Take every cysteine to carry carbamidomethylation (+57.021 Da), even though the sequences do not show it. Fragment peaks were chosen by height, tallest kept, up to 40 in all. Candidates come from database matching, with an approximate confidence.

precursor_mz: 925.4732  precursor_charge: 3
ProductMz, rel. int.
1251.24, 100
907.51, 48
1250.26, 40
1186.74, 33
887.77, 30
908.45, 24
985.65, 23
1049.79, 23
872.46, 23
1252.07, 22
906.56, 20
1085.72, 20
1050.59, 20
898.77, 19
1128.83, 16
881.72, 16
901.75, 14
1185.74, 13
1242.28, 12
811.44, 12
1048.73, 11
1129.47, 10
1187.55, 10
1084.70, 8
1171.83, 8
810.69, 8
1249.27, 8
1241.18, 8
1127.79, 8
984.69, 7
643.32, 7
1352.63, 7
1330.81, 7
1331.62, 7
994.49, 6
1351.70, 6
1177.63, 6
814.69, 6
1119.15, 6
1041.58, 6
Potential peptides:
- ICEDSAEILDSDVLDR[Label:13C(6)15N(4)]PLNIMIPK[Label:13C(6)15N(2)]	90%
Mods: a heavy SILAC label on R16 and a heavy SILAC label on K24 | Calculated monoisotopic mass: 2773.3997 Da | Precursor error: -0.7 ppm | Explained intensity: 34% | Backbone bonds with an ion: 5 of 23 | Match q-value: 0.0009 | Source protein: Transportin-1 (TNPO1, Q92973) | Residues: 163-186 | Organism: Homo sapiens | Observed mass: 2773.398 Da
Ion assignments: y(15)(2+) = 872.46, y(17)(2+) = 985.65, y(19)(2+) = 1085.72, y(21)(2+) = 1186.74, y(22)(2+) = 1251.24, y(21)-H2O(2+) = 1177.63, y(22)-H2O(2+) = 1242.28, y(20)(2+) or b(10)-NH3 = 1129.47

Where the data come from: Derived from Homo sapiens. Experimental condition: strain: 293T; material: cell lysate; extract: streptavidin affinity purification. Enzymatic digestion was performed using trypsin. Measured on LTQ Orbitrap Velos. Fragments were measured at unit resolution, so match them within 0.5 m/z.